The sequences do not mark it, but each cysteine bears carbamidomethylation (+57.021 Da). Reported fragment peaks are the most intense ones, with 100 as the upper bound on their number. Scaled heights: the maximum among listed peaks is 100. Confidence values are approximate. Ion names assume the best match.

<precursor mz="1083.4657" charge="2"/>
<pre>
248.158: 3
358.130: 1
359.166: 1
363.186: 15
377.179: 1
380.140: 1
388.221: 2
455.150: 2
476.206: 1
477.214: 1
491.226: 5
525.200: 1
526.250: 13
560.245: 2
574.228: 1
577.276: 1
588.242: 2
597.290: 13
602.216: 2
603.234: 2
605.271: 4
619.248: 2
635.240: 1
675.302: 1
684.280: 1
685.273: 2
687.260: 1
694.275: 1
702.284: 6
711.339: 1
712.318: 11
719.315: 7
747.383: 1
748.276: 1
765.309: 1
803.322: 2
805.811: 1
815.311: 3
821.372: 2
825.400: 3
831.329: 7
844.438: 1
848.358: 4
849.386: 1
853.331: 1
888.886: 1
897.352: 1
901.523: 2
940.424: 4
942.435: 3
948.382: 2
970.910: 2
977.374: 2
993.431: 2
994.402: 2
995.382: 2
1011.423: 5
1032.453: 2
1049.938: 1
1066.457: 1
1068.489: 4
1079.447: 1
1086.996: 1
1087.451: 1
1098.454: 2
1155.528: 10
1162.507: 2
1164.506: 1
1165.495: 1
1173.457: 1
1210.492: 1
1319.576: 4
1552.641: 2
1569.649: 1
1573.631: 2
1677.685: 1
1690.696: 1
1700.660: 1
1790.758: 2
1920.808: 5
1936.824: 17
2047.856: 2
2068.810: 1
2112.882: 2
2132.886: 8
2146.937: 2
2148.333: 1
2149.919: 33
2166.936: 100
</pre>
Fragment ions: [(248.158, "y(2) +TK"), (363.186, "y(3) +N(deam)"), (526.250, "y(4) +Y"), (597.290, "y(5) +A"), (712.318, "y(6) +D"), (825.400, "y(7) +L"), (940.424, "y(8) +D"), (1068.489, "y(9) +Q"), (1155.528, "y(10) +S"), (1936.824, "y(16)"), (377.179, "b(3) +TQF"), (491.226, "b(4) +N"), (605.271, "b(5) +N"), (719.315, "b(6) +N"), (848.358, "b(7) +E"), (1011.423, "b(8) +Y"), (1098.454, "b(9) +S"), (1569.649, "b(13)"), (2047.856, "y(17)-NH3"), (588.242, "b(5)-NH3"), (702.284, "b(6)-NH3"), (831.329, "b(7)-NH3"), (994.402, "b(8)-NH3"), (1552.641, "b(13)-NH3"), (577.276, "a(5)")]
Proposed sequence: TQFNNNEYSQDLDAYN(deam)TK, probability 0.98
Chemical formula: C92H132N24O37 | Monoisotopic mass: 2164.9185 Da | Intensity explained: 38% | Cleavages seen: 15 of 17 | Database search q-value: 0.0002 | Protein: Apolipoprotein B-100 (APOB, P04114) | Residues: 1985-2002 | Protein's organism: Homo sapiens | Neutral mass: 2164.917 Da | Order not fixed by the main ion series: T1-Q2, T17-K18

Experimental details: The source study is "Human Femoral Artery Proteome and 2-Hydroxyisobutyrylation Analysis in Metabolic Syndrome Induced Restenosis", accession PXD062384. Organism(s): Homo sapiens. The protein sample was treated with trypsin for digestion. Measurements were performed with timsTOF Pro as the instrument. Fragment peaks have been charge-reduced to 1+ wherever their charge could be determined.